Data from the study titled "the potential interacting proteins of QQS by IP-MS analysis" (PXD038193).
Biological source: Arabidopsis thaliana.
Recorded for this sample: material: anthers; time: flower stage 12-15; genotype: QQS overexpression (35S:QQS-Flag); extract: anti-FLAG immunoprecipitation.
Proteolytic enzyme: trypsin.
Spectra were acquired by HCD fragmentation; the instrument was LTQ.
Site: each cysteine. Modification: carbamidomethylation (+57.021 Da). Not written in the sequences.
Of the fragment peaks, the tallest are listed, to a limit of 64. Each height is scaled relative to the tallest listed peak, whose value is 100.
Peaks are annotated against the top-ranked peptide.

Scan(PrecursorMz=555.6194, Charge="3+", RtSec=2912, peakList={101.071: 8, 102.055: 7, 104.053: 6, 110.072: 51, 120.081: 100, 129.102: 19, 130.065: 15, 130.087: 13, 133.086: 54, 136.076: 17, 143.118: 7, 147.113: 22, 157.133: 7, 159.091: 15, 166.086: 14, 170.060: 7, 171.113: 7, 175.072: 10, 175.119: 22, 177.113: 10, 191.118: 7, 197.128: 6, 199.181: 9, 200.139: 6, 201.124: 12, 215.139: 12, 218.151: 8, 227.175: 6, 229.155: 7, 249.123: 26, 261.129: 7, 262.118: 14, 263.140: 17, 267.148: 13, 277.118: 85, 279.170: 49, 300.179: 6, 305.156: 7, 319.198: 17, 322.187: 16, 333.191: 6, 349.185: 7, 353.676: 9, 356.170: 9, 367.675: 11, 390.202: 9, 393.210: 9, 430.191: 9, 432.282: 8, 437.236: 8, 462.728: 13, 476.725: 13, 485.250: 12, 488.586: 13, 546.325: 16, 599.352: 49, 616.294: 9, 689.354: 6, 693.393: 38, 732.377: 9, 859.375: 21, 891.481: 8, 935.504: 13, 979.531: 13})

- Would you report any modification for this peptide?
  No modifications to list.

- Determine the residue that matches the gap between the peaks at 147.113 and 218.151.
  The residue matching the gap of 71.038 is alanine (A), residue mass 71.037.

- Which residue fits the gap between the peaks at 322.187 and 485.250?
  That is a gap of 163.063, so it matches tyrosine (Y) (residue mass 163.063).

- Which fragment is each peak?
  [(147.113, "y1"), (218.151, "y2"), (319.198, "y3"), (432.282, "y4"), (546.325, "y5"), (693.393, "y6"), (322.187, "b3"), (485.250, "b4"), (616.294, "b5"), (859.375, "b7"), (430.191, "b7(2+)"), (129.102, "y1-H2O"), (130.087, "y1-NH3"), (200.139, "y2-H2O"), (201.124, "y2-NH3"), (157.133, "a2"), (101.071, "imm(Q)"), (104.053, "imm(M)"), (110.072, "imm(H)"), (120.081, "imm(F)"), (136.076, "imm(Y)")]

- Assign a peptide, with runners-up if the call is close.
  LAHYMQDIFNITAK
Confidence: high

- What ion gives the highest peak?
  For m/z 120.081, the assignment is imm(F): the immonium ion of phenylalanine.

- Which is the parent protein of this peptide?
  Importin subunit beta-1 (KPNB1, Q9FJD4), residues 254 to 267.

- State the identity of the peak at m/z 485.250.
  m/z: 485.250 | Ion: b4 | Description: the first 4 residues (LAHY), charge 1+